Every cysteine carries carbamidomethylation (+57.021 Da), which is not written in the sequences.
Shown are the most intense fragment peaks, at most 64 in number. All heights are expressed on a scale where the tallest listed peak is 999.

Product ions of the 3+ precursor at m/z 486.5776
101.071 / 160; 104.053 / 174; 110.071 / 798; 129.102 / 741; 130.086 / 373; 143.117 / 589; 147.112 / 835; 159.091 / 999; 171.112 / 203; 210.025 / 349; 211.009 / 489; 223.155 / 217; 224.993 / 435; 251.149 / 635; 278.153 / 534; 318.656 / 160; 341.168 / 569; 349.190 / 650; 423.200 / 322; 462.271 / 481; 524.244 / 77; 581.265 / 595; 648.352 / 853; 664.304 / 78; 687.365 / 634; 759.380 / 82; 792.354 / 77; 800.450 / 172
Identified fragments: 159.091 -> imm W, 648.352 -> y5, 147.112 -> y1, 110.071 -> imm H, 129.102 -> y1-18, 349.190 -> y3, 251.149 -> b2, 581.265 -> b6, 143.117 -> internal LG-28, 278.153 -> y2, 462.271 -> y4, 130.086 -> y1-17, 423.200 -> b4, 223.155 -> a2, 171.112 -> internal LG, 104.053 -> imm M, 101.071 -> imm Q, 759.380 -> y6-17, 664.304 -> b7-18, 792.354 -> b8-18, 524.244 -> b5
Best hit: HLGDTGTQWLAMK
Confidence: 0.99
Modified residues: none | Calculated monoisotopic mass: 1456.7133 Da | Precursor mass error: -1.6 ppm | Intensity explained: 77% | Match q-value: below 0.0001 | Protein match: Ribosomal RNA small subunit methyltransferase G (rsmG, P0A124) | Stretches of unproven order: H1-L2, G3-D4, T7-Q8

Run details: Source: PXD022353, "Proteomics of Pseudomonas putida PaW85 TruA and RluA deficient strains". organism=Pseudomonas putida KT2440. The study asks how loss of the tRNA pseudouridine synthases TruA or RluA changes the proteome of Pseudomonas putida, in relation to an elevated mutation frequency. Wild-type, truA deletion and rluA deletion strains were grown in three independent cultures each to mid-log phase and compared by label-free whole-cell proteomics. Sample conditions: strain: PaW85 (KT2440 isogenic); material: whole cells; genotype: truA deletion; medium: M9 glucose + casamino acids; time: mid-log phase. Enzyme: trypsin. Acquisition was done on LTQ Orbitrap XL.